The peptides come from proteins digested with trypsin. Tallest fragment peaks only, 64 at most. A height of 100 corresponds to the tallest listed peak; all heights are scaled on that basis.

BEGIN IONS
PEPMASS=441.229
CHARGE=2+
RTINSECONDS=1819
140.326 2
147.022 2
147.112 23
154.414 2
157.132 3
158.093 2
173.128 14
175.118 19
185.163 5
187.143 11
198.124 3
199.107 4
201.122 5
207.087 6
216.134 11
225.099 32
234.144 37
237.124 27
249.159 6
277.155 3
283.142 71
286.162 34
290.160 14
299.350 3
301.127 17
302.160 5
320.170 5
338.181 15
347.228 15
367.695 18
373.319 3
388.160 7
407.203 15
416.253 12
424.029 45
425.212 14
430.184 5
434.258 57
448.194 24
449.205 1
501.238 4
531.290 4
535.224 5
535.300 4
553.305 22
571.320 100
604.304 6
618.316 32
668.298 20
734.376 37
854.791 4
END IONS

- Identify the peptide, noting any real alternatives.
  FYHSLSK
Conf.: 99%
Next best: none

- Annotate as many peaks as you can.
  y(1) (147.11); y(2) (234.14); y(3) (347.23); y(4) (434.26); y(5) (571.32); y(5)²⁺ (286.16); y(6) (734.38); y(6)²⁺ (367.70); b(3) (448.19); b(4) (535.22); y(2)-H2O (216.13); y(4)-H2O (416.25); y(5)-H2O (553.31); y(5)-H2O²⁺ (277.16); b(3)-H2O (430.18); a(2) (283.14); SL-CO internal (173.13); SL internal (201.12); HS-H2O internal (207.09); HS internal (225.10); YH internal (301.13); HSL-H2O internal (320.17); HSL internal (338.18); YHS internal (388.16); HSLS internal (425.21)